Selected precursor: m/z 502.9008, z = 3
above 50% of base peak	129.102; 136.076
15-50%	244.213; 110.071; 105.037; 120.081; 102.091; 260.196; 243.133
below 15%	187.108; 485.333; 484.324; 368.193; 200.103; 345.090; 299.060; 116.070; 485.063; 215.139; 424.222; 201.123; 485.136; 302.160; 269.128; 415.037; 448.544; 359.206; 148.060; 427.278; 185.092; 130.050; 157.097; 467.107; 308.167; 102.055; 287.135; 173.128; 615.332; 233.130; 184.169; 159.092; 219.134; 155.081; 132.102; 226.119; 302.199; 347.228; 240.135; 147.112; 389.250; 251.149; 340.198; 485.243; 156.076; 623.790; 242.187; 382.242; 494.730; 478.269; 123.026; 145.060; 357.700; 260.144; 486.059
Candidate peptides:
- YPSGSDADVHMKSL	0.99
PTMs: none
Precursor mass error: -1.0 ppm
Share of listed intensity explained: 22%
Backbone bonds with an ion: 8 of 13
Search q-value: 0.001
Source protein: Neuropeptide PDF (A0A2U9PFS5)
Protein positions: 18-31
Observed mass: 1505.681 Da
Order taken from the database: S3-D8
Annotated peaks: y1+ +L (132.102); y2+ +S (219.134); y3+ +K (347.228); y4+ +M (478.269); y5+ +H (615.332); y5++ (308.167); y6++ +V (357.700); y12++ (623.790); y13+++ +P (448.544); y2-H2O+ (201.123); a2+ (233.130); H immonium (110.071); Y immonium (136.076)

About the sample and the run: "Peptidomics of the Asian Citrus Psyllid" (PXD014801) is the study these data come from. Material from Diaphorina citri was analysed. Data were acquired on peptides that had not been treated with a protease. These spectra were measured on Orbitrap Fusion Lumos.